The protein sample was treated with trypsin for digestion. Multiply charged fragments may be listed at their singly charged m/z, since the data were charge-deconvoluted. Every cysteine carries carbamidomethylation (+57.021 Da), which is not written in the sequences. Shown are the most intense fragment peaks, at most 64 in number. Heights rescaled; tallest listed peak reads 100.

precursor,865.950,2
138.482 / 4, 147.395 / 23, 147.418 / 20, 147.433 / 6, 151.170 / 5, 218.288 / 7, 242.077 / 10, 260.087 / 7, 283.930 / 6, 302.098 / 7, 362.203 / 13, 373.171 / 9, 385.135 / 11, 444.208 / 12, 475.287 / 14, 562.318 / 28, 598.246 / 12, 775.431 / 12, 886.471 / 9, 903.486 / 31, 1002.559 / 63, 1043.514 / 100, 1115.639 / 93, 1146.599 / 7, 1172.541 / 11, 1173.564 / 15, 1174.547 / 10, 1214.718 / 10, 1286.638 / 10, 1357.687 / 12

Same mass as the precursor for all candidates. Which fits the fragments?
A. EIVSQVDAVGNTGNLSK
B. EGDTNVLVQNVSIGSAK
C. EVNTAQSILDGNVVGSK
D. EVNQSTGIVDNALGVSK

EGDTNVLVQNVSIGSAK, listed as B.

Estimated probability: 99%
Ions assigned: 302.098 b3; 362.203 y4; 385.135 b4-H2O; 475.287 y5; 562.318 y6; 598.246 b6-H2O; 775.431 y8; 886.471 y9-NH3; 903.486 y9; 1002.559 y10; 1115.639 y11; 1214.718 y12